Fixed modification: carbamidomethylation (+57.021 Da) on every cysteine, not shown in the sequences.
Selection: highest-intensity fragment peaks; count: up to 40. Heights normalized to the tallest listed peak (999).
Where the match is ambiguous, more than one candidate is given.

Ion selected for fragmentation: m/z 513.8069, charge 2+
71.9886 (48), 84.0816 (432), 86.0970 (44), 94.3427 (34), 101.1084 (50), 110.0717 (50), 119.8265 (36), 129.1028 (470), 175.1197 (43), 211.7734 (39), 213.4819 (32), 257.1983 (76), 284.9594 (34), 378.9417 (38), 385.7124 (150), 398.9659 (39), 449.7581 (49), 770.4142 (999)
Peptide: KKPAEINAR
ID confidence: fairly high
Theoretical neutral mass: 1025.5982 Da; Cleavages seen: 3 of 8; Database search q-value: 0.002; Measured neutral mass: 1025.599 Da
Labelled peaks: 770.41 is y(7), 84.08 is imm K-NH3, 385.71 is y(7)++, 257.20 is b(2), 101.11 is a(1), 449.76 is y(8)++, 86.10 is imm L/I, 175.12 is y(1)

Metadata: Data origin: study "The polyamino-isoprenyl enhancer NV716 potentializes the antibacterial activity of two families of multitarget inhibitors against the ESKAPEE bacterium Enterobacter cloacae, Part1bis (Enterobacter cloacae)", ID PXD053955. Sampled organism(s): Enterobacter cloacae. Conditions of this sample: strain: ATCC 23355; material: cell lysate; extract: streptavidin enrichment of click-labelled proteins. Proteolytic enzyme: trypsin. The data come from Q Exactive Plus. The peak lists were processed by MaxQuant, which moves fragments of known charge to their 1+ m/z.